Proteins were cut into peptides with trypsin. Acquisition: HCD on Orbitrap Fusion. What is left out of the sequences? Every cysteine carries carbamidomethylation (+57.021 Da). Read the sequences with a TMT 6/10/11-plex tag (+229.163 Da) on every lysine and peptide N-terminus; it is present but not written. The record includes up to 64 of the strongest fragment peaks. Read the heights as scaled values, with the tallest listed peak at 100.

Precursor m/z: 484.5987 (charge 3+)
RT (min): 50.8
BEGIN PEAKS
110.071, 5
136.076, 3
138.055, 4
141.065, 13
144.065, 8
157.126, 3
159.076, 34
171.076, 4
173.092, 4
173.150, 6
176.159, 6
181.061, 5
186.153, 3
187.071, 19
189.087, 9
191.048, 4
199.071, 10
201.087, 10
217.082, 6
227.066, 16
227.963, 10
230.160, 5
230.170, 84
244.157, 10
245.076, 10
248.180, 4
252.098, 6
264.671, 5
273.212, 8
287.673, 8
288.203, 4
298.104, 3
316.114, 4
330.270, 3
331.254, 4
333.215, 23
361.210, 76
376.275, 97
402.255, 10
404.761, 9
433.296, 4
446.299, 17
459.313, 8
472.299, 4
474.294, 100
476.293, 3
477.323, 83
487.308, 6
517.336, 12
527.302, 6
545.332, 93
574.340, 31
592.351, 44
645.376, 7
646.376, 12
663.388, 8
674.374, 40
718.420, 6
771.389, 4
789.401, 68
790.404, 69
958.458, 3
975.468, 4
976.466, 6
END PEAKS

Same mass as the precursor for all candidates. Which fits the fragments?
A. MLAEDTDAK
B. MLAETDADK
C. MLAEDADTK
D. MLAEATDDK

C fits best. Per candidate, the matched b and y ions number 7 for A, 5 for B, 10 for C and 5 for D.

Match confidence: 99%
Annotated peaks: 159.076 [internal DA-CO]; 173.092 [internal AE-CO]; 187.071 [internal DA]; 189.087 [internal DT-CO]; 199.071 [internal DT-H2O]; 201.087 [internal AE]; 217.082 [internal DT]; 227.066 [internal ED-H2O]; 230.160 [y2-H2O++]; 230.170 [cleaved tag]; 245.076 [internal ED]; 287.673 [y3-H2O++]; 298.104 [internal AED-H2O]; 316.114 [internal AED]; 333.215 [a1]; 361.210 [b1]; 376.275 [y1]; 446.299 [a2]; 459.313 [y2-H2O]; 474.294 [b2]; 477.323 [y2]; 517.336 [a3]; 545.332 [b3]; 574.340 [y3-H2O]; 592.351 [y3]; 645.376 [y4-H2O]; 646.376 [a4]; 663.388 [y4]; 674.374 [b4]; 771.389 [b5-H2O]; 789.401 [b5]; 790.404 [b5 isotope]; 975.468 [b7]